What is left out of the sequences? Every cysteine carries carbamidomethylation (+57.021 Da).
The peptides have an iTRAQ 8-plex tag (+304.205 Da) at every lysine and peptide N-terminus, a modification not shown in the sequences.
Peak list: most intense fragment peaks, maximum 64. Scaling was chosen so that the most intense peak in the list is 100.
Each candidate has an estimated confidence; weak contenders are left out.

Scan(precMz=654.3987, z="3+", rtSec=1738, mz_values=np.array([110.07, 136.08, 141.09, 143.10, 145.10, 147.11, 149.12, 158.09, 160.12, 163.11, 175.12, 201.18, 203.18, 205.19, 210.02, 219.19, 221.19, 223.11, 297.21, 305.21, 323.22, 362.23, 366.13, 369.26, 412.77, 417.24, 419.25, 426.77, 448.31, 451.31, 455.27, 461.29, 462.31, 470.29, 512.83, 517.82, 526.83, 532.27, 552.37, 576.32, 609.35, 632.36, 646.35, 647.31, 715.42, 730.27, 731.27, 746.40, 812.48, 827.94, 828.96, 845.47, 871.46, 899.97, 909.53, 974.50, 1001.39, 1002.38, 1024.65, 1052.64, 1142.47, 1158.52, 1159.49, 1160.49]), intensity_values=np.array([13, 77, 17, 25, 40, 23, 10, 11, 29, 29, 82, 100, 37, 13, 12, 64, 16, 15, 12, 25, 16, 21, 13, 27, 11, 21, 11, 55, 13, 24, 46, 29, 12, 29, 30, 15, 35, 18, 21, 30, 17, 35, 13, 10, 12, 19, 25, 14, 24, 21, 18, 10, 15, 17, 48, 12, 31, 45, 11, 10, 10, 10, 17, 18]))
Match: KDSLPPYTK (confident)
Elemental formula: C69[13C]21H149N20[15N]3O24
Bonds covered: 8 of 8
Marked peaks:
136.08,imm. Y
305.21,intact tag
369.26,b1++
426.77,b2++
451.31,y1
455.27,y5++
461.29,b3-H2O++
470.29,b3++
517.82,b4-H2O++
526.83,b4++
552.37,y2
715.42,y3
812.48,y4
909.53,y5
1052.64,b4

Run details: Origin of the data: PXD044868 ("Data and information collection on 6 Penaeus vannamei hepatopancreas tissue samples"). The biological source of the sample is Penaeus vannamei. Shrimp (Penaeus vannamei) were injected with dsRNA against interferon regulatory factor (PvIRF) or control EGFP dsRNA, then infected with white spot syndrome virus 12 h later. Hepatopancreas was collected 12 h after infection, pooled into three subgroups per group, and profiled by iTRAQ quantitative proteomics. Sample details: material: hepatopancreas; treatment: white spot syndrome virus infection; time: 12 h post infection. The proteins underwent trypsin digestion. Acquisition instrument: Q Exactive HF.